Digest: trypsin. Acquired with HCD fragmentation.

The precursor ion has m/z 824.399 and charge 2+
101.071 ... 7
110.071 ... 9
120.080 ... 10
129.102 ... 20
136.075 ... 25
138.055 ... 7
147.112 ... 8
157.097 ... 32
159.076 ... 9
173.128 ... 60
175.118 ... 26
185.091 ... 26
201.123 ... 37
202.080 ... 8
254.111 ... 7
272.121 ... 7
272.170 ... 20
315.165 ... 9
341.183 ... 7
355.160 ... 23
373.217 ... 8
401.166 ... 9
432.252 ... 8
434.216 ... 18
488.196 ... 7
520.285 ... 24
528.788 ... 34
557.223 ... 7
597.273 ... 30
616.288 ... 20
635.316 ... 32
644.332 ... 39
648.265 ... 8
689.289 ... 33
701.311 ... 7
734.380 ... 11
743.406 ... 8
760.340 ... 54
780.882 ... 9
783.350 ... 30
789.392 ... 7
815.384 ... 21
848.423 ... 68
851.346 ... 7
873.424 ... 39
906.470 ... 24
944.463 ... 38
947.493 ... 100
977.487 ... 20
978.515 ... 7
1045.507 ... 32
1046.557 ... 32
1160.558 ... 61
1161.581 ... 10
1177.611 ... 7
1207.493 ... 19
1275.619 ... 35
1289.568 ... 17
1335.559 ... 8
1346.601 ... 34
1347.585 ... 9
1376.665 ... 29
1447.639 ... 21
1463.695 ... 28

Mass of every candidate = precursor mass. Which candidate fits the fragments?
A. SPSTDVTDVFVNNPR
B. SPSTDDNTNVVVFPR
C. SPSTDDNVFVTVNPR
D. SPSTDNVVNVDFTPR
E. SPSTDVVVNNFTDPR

D, peptide SPSTDNVVNVDFTPR. The number of matched b and y ions is 9 for A, 9 for B, 9 for C, 17 for D and 11 for E.

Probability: 99%
Ion assignments: 947.493 y8, 848.423 y7, 1275.619 y11, 1046.557 y9, 635.316 y5, 157.097 a2, 783.350 b8-NH3, 1376.665 y12, 1463.695 y13, 175.118 y1, 185.091 b2, 520.285 y4, 355.160 b4-H2O, 272.170 y2, 734.380 y6, 120.080 immonium F, 401.166 internal PSTD, 780.882 y14++, 373.217 y3, 701.311 b7, 254.111 b3-H2O, 488.196 b5, 272.121 b3